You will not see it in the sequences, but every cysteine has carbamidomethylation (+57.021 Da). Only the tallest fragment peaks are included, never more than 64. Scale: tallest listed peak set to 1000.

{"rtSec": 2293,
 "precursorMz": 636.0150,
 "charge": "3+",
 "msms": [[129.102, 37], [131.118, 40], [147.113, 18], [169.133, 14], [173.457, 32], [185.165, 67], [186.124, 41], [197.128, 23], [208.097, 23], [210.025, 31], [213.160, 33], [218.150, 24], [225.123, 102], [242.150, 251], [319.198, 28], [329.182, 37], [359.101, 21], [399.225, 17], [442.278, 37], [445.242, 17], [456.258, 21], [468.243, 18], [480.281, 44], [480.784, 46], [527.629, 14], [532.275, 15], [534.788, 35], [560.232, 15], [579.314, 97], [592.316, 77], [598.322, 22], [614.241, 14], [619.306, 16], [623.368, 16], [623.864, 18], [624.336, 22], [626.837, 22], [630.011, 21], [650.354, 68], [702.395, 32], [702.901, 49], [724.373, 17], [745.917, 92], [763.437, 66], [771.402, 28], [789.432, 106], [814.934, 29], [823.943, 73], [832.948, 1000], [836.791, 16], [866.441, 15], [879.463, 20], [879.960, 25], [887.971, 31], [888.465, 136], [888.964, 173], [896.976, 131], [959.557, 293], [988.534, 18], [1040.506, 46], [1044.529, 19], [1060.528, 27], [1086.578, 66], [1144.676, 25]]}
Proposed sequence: IQSSSGTTGKPVIAPYTAK - 0.99
Elemental formula: C84H140N22O28 | Bonds covered: 15 of 18 | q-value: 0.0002 | Species: Dehalococcoides mccartyi | Precursor neutral mass: 1905.023 Da | Stretches of unproven order: G6-T7, G9-K10, P15-Y16
Peaks accounted for: 147.113 -> y1 | 218.150 -> y2 | 319.198 -> y3 | 579.314 -> y5 | 650.354 -> y6 | 763.437 -> y7 | 959.557 -> y9 | 480.281 -> y9 2+ | 1144.676 -> y11 | 623.368 -> y12 2+ | 702.395 -> y14 2+ | 745.917 -> y15 2+ | 789.432 -> y16 2+ | 832.948 -> y17 2+ | 896.976 -> y18 2+ | 598.322 -> y18 3+ | 242.150 -> b2 | 329.182 -> b3 | 1044.529 -> b11 | 129.102 -> y1-H2O | 823.943 -> y17-H2O 2+ | 887.971 -> y18-H2O 2+ | 888.465 -> y18-NH3 2+ | 225.123 -> b2-NH3 | 630.011 -> parent-H2O 3+ | 169.133 -> int(PV-CO) | 185.165 -> int(VI-CO) | 186.124 -> int(GK) | 197.128 -> int(PV) | 213.160 -> int(VI) | 445.242 -> int(IAPY) | 480.784 -> y9 2+ iso1 | 623.864 -> y12 2+ iso1 | 702.901 -> y14 2+ iso1 | 888.964 -> y18-NH3 2+ iso1

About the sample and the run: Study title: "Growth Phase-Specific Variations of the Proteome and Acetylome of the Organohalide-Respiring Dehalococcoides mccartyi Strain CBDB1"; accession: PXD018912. The sample derives from Dehalococcoides mccartyi CBDB1. The study examines how the proteome and the lysine acetylome of the organohalide-respiring bacterium Dehalococcoides mccartyi strain CBDB1 change across growth phases when it grows on 1,2,3-trichlorobenzene. Triplicate cultures were harvested in exponential and stationary phase. A second experiment also covered the inoculum and a control culture without electron acceptor, alongside transcript quantification of reductive dehalogenase genes. Conditions of this sample: strain: CBDB1; material: cells; medium: carbonate-buffered synthetic medium with acetate, hydrogen and 1,2,3-trichlorobenzene. Proteolysis was carried out with trypsin.